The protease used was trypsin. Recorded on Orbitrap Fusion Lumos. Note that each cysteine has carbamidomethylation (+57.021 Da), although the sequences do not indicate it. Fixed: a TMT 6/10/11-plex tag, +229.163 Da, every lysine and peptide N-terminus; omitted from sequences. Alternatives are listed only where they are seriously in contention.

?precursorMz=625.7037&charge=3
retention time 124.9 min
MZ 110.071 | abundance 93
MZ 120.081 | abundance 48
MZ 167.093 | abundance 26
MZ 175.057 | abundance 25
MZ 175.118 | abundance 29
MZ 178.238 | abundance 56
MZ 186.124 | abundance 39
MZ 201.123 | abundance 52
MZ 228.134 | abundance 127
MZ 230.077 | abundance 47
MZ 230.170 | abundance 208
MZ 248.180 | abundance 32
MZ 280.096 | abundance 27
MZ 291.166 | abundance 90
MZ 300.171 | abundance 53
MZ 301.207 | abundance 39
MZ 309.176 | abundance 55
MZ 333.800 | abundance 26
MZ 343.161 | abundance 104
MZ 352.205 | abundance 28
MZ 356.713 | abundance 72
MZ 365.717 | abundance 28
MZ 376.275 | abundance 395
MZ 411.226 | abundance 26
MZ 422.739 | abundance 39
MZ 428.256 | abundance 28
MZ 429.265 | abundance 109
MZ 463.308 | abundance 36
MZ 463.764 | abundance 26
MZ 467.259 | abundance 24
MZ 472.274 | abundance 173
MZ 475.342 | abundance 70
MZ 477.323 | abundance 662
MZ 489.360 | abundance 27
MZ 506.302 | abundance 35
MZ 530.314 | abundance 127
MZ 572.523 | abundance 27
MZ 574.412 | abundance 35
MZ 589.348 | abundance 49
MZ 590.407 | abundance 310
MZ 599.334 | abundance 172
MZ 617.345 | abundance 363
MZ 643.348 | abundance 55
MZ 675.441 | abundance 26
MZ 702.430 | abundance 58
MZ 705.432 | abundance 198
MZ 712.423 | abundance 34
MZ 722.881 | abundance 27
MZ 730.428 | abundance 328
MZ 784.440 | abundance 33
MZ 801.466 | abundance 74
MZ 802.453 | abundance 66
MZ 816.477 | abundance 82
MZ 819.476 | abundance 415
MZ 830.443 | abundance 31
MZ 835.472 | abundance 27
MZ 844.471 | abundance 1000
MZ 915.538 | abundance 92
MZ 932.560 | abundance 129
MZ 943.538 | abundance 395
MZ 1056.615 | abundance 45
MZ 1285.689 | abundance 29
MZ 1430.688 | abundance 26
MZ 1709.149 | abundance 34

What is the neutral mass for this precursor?
By the relation M = (m/z − 1.00728) × 3, M is 1874.089 Da.

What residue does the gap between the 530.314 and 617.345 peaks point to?
Spacing 87.031 -> serine (S), residue mass 87.032.

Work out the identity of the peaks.
376.275 -> y1, 477.323 -> y2, 590.407 -> y3, 705.432 -> y4, 819.476 -> y5, 932.560 -> y6, 301.207 -> b1, 429.265 -> b2, 530.314 -> b3, 617.345 -> b4, 730.428 -> b5, 844.471 -> b6, 943.538 -> b7, 1056.615 -> b8, 1285.689 -> b10, 801.466 -> y5-H2O, 802.453 -> y5-NH3, 915.538 -> y6-NH3, 599.334 -> b4-H2O, 712.423 -> b5-H2O, 589.348 -> a4, 702.430 -> a5, 816.477 -> a6, 201.123 -> SL internal, 228.134 -> LN internal, 230.077 -> ND internal, 343.161 -> LND internal, 230.170 -> tag ion

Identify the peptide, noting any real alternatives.
1) AQTSLNVLNDLTK (0.99)